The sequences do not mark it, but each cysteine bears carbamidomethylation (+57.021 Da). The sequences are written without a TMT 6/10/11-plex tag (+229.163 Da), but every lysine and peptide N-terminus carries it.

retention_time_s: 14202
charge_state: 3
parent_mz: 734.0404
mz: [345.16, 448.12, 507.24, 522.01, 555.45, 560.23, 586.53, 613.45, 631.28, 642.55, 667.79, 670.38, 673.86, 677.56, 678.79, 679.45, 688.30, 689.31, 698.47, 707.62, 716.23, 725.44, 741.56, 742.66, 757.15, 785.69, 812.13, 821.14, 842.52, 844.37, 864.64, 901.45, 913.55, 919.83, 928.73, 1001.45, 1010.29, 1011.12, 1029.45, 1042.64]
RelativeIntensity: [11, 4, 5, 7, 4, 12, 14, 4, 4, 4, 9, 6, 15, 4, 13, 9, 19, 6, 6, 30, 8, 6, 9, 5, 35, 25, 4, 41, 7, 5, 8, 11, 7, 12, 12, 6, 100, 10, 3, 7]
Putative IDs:
1. LVLWTAEEQGGVGASQYY (confident)
PTMs: only the fixed ones
Molecular formula: C98[13C]4H151N22[15N]O31
Share of listed intensity explained: 79%
Bond coverage: 15 of 17
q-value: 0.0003
Protein match: Carboxypeptidase Q (Cpq, Q6IRK9)
Species: Rattus norvegicus
Precursor neutral mass: 2199.099 Da
Order not shown by the fragments: L1-L3
Fragment assignments: y2 (345.16) | b3 (555.45) | y4 (560.23) | b8++ (586.53) | y5 (631.28) | b10++ (678.79) | y6 (688.30) | y6 iso1 (689.31) | b11-H2O++ (698.47) | b11++ (707.62) | b4 (741.56) | b4 iso1 (742.66) | b12++ (757.15) | b13++ (785.69) | b14-H2O++ (812.13) | b14++ (821.14) | b5 (842.52) | y8 (844.37) | b15++ (864.64) | y9 (901.45) | b6 (913.55) | b16++ (928.73) | b17++ (1010.29) | y10 (1029.45) | b7 (1042.64)

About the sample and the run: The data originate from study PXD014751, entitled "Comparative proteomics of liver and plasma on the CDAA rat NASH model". The material is from Rattus norvegicus. Recorded for this sample: strain: Han Wistar (RjHan:WI); time: 12 weeks on diet; diet: CDAA and CSAA animals mixed in one TMT plex. Peptides were generated by digestion with trypsin. Peptides were fragmented with CID and the spectra were recorded on Orbitrap Fusion Lumos. Fragment tolerance: 0.5 m/z.